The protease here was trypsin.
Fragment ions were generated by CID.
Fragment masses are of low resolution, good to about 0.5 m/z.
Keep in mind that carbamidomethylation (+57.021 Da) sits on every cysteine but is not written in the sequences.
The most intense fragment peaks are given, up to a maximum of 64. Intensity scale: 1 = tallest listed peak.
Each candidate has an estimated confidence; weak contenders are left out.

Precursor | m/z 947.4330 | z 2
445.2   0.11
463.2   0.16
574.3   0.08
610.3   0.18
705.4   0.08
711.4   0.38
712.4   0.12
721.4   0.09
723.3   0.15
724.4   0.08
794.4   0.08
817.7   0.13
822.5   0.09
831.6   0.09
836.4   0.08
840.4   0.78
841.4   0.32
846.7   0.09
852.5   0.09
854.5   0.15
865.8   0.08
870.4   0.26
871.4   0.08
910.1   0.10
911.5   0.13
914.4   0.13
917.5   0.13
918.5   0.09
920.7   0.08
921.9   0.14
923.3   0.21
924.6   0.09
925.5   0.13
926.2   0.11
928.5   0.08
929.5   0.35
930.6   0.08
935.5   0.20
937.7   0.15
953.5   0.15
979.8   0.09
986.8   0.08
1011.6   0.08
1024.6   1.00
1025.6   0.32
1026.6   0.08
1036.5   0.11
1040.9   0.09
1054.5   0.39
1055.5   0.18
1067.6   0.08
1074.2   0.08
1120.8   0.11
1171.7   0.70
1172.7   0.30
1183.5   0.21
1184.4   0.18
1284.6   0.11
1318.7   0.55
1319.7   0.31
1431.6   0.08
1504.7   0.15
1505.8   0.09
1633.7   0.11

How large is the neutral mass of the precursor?
Using (m/z − 1.00728) × 2, the mass is 1892.851 Da.

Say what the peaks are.
y10: 1024.6
y8: 840.4
y11: 1171.7
y12: 1318.7
b9: 1054.5
y7: 711.4
y10+i: 1025.6
y8+i: 841.4
y12+i: 1319.7
y11+i: 1172.7
b7: 870.4
b8-H2O: 923.3
b10: 1183.5
y9-H2O: 935.5
b10+i: 1184.4
y6: 610.3
b9+i: 1055.5
y5: 463.2
y9: 953.5
b6: 723.3
y14: 1504.7
y7+i: 712.4
b11: 1284.6
b9-H2O: 1036.5
y15: 1633.7
y14+i: 1505.8
b7+i: 871.4
b12: 1431.6

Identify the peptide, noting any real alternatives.
MEEGEFFAIETFGTTGK (prob. 99%)

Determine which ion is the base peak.
At m/z 1024.6 the ion is y10, which denotes the last 10 residues (AIETFGTTGK), charge 1+.

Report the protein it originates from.
Methionine aminopeptidase 2 (CHLRE_16g652100v5, A8J9E6), residues 387 to 403.

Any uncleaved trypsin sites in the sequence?
Count: 0.

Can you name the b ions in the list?
b6, b7, b9, b10, b11 and b12.